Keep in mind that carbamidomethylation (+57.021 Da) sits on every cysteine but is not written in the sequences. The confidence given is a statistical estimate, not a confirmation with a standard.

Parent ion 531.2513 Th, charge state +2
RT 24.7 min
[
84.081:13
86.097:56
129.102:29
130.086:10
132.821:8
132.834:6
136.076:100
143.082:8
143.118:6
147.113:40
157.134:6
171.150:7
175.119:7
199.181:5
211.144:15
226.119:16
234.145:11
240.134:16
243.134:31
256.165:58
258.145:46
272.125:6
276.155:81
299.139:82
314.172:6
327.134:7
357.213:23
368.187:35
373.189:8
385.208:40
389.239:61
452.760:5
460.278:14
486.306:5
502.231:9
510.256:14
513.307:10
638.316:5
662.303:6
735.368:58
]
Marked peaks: [(84.081, "imm(K-NH3)"), (129.102, "y1-H2O"), (130.086, "y1-NH3"), (136.076, "imm(Y)"), (147.113, "y1"), (234.145, "y2"), (299.139, "a2"), (327.134, "b2"), (368.187, "y6^2"), (373.189, "int. PQF"), (502.231, "int. PQFE"), (510.256, "y4"), (638.316, "y5"), (735.368, "y6")]
Sequence: YYPQFESK
Probability correct: 0.99
Calculated monoisotopic mass: 1060.4866 Da
Precursor error: +1.4 ppm
Cleavages seen: 5 of 7
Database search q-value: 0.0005
Protein match: Eukaryotic translation initiation factor 3 subunit B (PSYICH_LOCUS8785, A0A9P0CS34)
Residues: 619-626
Taxon: Psylliodes chrysocephalus

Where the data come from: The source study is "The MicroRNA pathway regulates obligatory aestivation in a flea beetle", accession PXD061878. In terms of species, the sample is from Psylliodes chrysocephalus. Peptides were generated by digestion with trypsin. Fragmentation by HCD; spectra measured on Q Exactive.